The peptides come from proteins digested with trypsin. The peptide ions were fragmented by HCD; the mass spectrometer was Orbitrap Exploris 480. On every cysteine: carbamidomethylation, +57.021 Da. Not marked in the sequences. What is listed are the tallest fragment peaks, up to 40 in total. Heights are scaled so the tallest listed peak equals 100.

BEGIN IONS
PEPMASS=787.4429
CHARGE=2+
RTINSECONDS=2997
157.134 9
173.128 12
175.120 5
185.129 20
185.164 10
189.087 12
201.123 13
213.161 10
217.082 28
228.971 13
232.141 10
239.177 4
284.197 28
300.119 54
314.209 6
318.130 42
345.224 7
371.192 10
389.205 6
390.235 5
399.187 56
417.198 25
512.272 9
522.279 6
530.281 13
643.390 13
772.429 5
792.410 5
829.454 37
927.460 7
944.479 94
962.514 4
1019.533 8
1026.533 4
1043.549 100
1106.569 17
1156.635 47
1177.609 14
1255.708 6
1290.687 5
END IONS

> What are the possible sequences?
1. ALVIASGGLDSTVAATK	99%

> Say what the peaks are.
ion	m/z
y4	390.235
y8	792.410
y10	962.514
y11	1019.533
y12	1106.569
y13	1177.609
y14	1290.687
b2	185.129
b3	284.197
a2	157.134

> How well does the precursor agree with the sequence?
Against the calculated m/z of 787.4434, the error is -0.7 ppm.

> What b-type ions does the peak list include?
b2 and b3.

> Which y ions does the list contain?
y4, y8, y10, y11, y12, y13 and y14.

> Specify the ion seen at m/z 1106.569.
m/z 1106.569 is labelled y12, which refers to the last 12 residues (SGGLDSTVAATK), charge 1+.